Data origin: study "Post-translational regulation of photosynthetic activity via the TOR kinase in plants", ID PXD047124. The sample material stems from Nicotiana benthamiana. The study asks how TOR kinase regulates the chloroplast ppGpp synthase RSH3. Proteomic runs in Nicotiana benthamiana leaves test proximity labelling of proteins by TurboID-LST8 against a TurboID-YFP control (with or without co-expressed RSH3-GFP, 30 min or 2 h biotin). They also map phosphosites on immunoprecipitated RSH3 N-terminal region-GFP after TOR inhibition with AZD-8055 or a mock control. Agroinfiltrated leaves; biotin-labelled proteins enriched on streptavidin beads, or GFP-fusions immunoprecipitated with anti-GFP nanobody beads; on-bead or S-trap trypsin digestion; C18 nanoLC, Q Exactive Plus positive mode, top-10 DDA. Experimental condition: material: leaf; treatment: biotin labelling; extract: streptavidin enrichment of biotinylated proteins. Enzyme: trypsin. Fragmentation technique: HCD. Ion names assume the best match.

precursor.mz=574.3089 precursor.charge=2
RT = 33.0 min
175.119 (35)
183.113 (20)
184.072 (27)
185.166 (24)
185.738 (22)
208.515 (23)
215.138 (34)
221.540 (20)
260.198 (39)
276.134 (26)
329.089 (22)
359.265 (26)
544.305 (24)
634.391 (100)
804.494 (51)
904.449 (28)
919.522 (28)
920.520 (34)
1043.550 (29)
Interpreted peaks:
* 260.198 = y2
* 359.265 = y3
* 634.391 = y5
* 804.494 = y7
* 919.522 = y8
First choice: NNDGLFQVLK
Chance of being right: 0.99
Other possibilities: n/a
Modified residues: none | Molecular formula: C51H82N14O16 | Theoretical neutral mass: 1146.6033 Da | Intensity explained: 40% | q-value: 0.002 | Precursor neutral mass: 1146.603 Da | Order not fixed by the main ion series: G4-L5, F6-Q7, L9-K10